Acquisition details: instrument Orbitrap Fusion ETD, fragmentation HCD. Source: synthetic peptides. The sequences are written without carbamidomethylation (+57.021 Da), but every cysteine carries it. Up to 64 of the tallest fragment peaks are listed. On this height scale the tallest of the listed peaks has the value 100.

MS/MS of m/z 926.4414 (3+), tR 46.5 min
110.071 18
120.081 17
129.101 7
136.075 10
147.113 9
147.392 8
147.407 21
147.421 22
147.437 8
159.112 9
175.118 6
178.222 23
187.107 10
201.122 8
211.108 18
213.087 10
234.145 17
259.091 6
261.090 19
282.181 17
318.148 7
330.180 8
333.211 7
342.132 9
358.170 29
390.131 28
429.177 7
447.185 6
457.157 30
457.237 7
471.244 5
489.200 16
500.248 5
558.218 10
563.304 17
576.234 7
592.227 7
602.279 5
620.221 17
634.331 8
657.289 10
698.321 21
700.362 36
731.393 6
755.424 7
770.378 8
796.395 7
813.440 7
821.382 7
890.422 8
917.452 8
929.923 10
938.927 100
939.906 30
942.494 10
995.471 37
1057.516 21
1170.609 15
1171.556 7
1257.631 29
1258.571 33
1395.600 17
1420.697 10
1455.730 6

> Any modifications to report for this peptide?
No modification to report.

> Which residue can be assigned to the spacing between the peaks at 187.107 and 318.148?
gap=131.041; residue=methionine (M); residue mass=131.040

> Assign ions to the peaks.
y1 +K	147.113
y2 +S	234.145
y3 +V	333.211
y5 +TE	563.304
y6 +H	700.362
y7 +I	813.440
y8 +E	942.494
y9 +D	1057.516
y10 +L	1170.609
y11 +S	1257.631
y12 +Y	1420.697
y16++	938.927
y17++ +I	995.471
b2 +SV	187.107
b3 +M	318.148
b5 +EE	576.234
y1-H2O	129.101
y16-H2O++	929.923
b4-H2O	429.177
b5-H2O	558.218
b6-H2O	657.289
b7-H2O	770.378
a2	159.112
int(SL)	201.122
int(PD)	213.087
int(EE)	259.091
int(ME)	261.090
int(PDE)	342.132
int(MEE)	390.131
int(PDED)	457.157
int(EEVL)	471.244
int(VMEE)	489.200
int(PDEDY)	620.221
imm H	110.071
imm Y	136.075

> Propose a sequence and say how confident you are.
SVMEEVLIPDEDYSLDEIHTEVSK - very strong

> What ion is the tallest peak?
m/z 938.927 is identified as y16++, representing the last 16 residues (PDEDYSLDEIHTEVSK), charge 2+.